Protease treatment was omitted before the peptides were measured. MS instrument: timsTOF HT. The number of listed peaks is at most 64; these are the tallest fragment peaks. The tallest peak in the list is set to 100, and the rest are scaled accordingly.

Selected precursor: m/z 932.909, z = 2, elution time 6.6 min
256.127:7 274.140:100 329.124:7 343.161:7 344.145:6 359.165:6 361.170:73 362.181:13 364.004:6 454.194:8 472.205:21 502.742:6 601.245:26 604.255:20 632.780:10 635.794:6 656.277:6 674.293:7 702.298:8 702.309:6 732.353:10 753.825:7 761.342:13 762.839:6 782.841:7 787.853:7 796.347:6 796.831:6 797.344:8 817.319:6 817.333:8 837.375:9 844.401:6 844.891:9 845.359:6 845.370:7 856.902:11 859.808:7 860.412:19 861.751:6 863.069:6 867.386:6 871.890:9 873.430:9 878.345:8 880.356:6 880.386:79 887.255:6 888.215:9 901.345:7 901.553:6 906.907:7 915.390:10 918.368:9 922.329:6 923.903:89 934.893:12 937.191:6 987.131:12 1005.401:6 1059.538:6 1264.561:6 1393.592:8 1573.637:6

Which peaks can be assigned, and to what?
y3 = 274.140, y4 = 361.170, y6 = 604.255, y7 = 732.353, y8 = 860.412, y12 = 1264.561, y12^2 = 632.780, y13 = 1393.592, y14^2 = 761.342, b3 = 344.145, b4 = 472.205, b5 = 601.245, b6 = 702.298, b7 = 817.319, b8 = 918.368, b9 = 1005.401, b14^2 = 796.347, b16^2 = 880.386, y3-H2O = 256.127, y4-H2O = 343.161, b4-H2O = 454.194, b8-NH3 = 901.345, b14-H2O = 1573.637, precursor-H2O^2 = 923.903

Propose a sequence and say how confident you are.
1. EDVQETDTSQKDQSPAS, probability 0.99

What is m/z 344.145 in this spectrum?
m/z 344.145 is assigned as b3, that is, the first 3 residues (EDV), charge 1+.

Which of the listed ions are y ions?
y3, y4, y6, y7, y8, y12, y13 and y14.

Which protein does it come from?
Alpha-1-antitrypsin 1-1 (Serpina1a, P07758), residues 25 to 41; it is shared, with other genes numbering 4.

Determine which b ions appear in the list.
b3, b4, b5, b6, b7, b8, b9, b14 and b16.